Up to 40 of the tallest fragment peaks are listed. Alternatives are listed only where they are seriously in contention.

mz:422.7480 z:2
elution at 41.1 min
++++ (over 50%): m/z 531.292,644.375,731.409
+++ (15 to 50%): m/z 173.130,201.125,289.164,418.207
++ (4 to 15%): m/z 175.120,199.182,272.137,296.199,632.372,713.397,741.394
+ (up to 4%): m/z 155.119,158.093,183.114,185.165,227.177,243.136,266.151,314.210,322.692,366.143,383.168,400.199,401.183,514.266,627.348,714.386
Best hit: LSILENR
Confidence: 99%
Modifications: none
Chemical formula: C36H65N11O12
Error: +0.0 ppm
Intensity explained: 95%
Species: Homo sapiens
Fragment annotation: 731.41 y6, 531.29 y4, 644.38 y5, 173.13 a2, 418.21 y3, 289.16 y2, 201.13 b2, 296.20 b3-H2O, 175.12 y1, 199.18 internal IL-CO, 713.40 y6-H2O, 272.14 y2-NH3, 514.27 y4-NH3, 714.39 y6-NH3, 183.11 b2-H2O, 227.18 internal IL, 401.18 y3-NH3, 627.35 y5-NH3, 314.21 b3, 322.69 y5^2, 400.20 y3-H2O, 243.14 internal LE, 266.15 y4^2, 158.09 y1-NH3

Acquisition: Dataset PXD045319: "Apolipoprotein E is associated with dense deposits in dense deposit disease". The sample material stems from Homo sapiens. For digestion, trypsin was used.